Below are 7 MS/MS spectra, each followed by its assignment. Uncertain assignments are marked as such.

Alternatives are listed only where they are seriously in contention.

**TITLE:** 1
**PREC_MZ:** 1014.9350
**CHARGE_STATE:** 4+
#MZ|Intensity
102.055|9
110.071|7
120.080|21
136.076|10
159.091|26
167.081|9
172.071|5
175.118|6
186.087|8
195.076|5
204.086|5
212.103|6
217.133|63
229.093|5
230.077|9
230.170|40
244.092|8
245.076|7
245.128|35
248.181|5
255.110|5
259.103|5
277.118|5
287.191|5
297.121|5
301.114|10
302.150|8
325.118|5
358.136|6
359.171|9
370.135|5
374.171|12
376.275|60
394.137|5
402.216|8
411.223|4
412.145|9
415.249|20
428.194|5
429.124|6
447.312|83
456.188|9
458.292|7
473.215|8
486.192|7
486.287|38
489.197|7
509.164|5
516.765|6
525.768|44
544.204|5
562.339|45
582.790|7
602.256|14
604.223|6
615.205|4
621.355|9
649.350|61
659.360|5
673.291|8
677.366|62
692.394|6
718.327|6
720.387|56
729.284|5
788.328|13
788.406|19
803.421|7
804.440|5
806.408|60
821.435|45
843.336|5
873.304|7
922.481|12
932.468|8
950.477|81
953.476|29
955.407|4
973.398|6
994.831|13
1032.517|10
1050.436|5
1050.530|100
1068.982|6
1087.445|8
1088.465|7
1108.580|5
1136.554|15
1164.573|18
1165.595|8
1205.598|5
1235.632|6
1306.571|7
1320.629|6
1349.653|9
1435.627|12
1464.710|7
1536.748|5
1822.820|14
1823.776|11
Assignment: no confident match

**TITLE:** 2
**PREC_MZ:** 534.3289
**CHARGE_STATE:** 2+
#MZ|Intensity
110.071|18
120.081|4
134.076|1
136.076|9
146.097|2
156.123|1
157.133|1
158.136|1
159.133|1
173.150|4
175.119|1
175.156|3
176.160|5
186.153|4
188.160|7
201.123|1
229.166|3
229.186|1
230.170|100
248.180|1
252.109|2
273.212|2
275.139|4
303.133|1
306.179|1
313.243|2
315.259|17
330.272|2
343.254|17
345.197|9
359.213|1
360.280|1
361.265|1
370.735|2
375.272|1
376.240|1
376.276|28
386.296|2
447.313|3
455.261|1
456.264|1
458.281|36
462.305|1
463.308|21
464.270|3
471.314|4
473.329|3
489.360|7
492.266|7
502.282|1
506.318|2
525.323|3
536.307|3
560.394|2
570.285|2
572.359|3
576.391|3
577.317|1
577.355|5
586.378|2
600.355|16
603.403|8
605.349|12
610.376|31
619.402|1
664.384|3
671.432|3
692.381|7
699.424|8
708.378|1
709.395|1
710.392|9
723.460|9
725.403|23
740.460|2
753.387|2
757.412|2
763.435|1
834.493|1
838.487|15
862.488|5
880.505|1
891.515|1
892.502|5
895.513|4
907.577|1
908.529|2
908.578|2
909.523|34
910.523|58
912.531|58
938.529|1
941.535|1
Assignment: not identified

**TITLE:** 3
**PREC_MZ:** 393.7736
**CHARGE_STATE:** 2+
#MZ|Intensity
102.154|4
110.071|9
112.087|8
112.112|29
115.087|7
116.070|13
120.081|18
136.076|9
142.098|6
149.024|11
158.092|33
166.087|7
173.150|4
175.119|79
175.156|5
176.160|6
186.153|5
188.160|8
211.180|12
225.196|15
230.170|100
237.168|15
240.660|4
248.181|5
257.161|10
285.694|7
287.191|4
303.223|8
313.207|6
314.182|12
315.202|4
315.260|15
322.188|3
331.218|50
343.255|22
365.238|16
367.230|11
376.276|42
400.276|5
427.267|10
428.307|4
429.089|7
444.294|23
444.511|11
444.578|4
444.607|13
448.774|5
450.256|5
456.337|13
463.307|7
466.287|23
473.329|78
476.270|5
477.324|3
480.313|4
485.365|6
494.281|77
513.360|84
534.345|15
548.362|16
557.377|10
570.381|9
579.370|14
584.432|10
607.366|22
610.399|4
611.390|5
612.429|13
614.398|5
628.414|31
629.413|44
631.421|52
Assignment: unassigned

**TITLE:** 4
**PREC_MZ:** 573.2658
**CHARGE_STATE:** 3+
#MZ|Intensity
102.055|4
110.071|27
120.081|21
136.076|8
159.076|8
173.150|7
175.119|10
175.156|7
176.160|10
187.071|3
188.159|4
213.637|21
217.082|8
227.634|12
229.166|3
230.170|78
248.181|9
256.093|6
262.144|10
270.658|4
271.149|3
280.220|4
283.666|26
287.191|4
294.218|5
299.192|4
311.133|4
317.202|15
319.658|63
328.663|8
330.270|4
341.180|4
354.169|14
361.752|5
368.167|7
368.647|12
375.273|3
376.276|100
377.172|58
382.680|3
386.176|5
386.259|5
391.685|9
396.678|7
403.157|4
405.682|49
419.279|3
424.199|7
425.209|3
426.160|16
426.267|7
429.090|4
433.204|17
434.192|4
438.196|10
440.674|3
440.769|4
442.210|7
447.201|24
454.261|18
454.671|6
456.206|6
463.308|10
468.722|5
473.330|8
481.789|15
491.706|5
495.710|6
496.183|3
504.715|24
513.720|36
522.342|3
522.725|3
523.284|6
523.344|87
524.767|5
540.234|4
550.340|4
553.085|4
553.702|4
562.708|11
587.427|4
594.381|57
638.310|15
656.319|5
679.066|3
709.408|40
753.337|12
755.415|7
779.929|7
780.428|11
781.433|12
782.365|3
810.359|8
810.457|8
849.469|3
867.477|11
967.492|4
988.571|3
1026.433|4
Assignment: no reliable match

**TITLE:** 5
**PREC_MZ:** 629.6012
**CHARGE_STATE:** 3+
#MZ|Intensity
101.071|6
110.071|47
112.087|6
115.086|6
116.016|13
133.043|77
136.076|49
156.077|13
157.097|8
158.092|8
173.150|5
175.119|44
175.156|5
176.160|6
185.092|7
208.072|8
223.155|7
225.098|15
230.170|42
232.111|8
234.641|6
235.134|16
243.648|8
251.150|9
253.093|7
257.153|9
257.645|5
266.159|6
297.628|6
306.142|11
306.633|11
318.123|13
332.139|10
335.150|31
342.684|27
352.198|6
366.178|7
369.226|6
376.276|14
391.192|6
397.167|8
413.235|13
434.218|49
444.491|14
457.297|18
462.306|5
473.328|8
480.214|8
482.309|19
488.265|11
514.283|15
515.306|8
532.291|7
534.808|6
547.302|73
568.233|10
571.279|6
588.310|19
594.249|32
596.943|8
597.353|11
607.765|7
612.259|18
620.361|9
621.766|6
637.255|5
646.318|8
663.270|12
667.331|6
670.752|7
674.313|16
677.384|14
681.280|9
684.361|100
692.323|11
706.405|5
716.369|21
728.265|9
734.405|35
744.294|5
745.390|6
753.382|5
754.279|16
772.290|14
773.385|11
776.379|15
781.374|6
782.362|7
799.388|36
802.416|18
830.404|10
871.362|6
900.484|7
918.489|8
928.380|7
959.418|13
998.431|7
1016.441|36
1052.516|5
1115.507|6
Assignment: unidentified

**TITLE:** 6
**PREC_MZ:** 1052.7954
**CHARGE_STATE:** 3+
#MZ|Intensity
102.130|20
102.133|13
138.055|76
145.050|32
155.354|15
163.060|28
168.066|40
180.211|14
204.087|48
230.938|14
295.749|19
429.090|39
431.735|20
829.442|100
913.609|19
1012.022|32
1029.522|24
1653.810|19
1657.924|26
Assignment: (+229.16)-REWQRDTTLDC(+57.02)NT(+79.97)DEFIAEEYR
Confidence: unlikely, 20%
Alternatives: (+229.16)-REWQRDT(+79.97)TLDC(+57.02)NTDEFIAEEYR [unlikely, 10%]; (+229.16)-REWQRDTT(+79.97)LDC(+57.02)NTDEFIAEEYR [unlikely, 5%]; (+229.16)-REWQRDTTLDC(+57.02)NTDEFIAEEY(+79.97)R [unlikely, 5%]
These differ only in where the modification sits.
Assigned peaks (best match): 829.442: b(4)

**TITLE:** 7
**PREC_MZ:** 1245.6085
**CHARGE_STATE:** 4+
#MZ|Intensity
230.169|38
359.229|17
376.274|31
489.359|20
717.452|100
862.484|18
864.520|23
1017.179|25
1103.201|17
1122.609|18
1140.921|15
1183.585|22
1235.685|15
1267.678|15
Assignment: no peptide assigned

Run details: The sample was obtained from Rattus norvegicus. The study asks how glucose stimulation changes protein phosphorylation and kinase activity over time in insulin-secreting rat beta-cells. INS-1E cells were exposed to high glucose (16.7 mM) or kept at low glucose (2.5 mM) for 5, 30 and 60 min. Samples were TMT10plex-multiplexed, so each run holds several conditions, and both phospho-enriched and non-enriched fractions were analysed. Digestion: trypsin. Note that the instrument was LTQ Orbitrap Elite.